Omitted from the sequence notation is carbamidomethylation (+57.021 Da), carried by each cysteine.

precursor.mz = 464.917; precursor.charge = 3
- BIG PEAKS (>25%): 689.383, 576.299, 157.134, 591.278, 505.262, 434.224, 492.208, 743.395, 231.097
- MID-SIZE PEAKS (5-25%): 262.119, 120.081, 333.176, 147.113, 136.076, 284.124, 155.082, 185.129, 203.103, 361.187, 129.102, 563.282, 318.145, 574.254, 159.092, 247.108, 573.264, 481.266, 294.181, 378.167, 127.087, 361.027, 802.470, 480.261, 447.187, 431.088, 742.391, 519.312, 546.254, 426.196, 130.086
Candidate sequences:
1. TEFNVILAATGEK | 99%
Mods: none
Calculated monoisotopic mass: 1391.7296 Da
Intensity explained: 74%
Neutral mass: 1391.729 Da
Residues whose order the peaks leave open: T1-E2, G11-E12
Peak labels: imm. F (120.081) | y1-H2O (129.102) | y1-NH3 (130.086) | y1 (147.113) | internal-LA-CO (157.134) | internal-LA (185.129) | a2 (203.103) | b2 (231.097) | internal-FN (262.119) | y3 (333.176) | internal-FNV (361.187) | b3 (378.167) | y4 (434.224) | b4 (492.208) | y5 (505.262) | a5 (563.282) | b5-H2O (573.264) | b5-NH3 (574.254) | y6 (576.299) | b5 (591.278) | y7 (689.383) | y8 (802.470)

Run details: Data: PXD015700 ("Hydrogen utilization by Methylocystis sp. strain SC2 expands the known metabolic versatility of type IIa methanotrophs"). Sample species: Methylocystis hydrogenophila. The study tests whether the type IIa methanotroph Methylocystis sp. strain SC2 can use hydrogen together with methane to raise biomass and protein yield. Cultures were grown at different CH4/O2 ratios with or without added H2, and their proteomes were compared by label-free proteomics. The sample: strain: SC2; material: cells. Protein cleavage by trypsin. MS/MS acquired on Q Exactive.